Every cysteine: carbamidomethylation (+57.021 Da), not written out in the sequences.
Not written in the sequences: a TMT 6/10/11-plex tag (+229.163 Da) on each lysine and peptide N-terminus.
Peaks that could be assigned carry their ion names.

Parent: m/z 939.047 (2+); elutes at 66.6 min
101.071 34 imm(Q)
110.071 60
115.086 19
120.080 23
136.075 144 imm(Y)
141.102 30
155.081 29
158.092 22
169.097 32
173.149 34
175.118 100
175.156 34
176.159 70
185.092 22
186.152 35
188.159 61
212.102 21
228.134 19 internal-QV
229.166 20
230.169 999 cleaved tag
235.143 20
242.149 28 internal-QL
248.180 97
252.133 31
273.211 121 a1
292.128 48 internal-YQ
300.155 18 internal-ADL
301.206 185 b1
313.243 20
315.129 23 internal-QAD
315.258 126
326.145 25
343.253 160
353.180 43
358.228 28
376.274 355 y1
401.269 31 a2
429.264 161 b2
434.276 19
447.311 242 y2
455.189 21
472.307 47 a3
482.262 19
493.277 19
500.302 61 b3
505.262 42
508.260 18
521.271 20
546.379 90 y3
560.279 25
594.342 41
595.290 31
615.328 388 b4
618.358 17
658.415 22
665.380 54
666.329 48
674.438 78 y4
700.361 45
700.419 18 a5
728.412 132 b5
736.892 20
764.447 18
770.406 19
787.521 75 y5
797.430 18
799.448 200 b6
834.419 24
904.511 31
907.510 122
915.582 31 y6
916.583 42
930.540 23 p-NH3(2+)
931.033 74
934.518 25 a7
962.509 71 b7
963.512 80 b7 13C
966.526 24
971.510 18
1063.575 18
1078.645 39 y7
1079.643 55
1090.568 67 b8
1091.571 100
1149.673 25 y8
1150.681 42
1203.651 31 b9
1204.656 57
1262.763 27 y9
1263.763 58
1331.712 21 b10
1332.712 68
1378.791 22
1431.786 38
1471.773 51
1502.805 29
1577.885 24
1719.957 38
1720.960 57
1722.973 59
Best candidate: AQADLAYQLQVAK
Certainty: firm, 99%
Not ruled out: none
Molecular formula: C79[13C]8H143N19[15N]2O24
Matched intensity: 59%
Bonds covered: 12 of 12
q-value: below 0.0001
Protein: Flotillin-1 (Flot1, O08917)
Location: 232-244

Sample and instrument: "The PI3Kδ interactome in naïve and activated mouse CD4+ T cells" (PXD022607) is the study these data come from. Species sampled: Mus musculus. Conditions of this sample: material: CD4+ T cell blasts; extract: streptavidin affinity purification; mixed: p110δ-AviTag vs control pull-down, unstimulated vs TCR-stimulated. Peptides were generated by digestion with trypsin. The spectra come from Q Exactive Plus, and fragmentation was by HCD.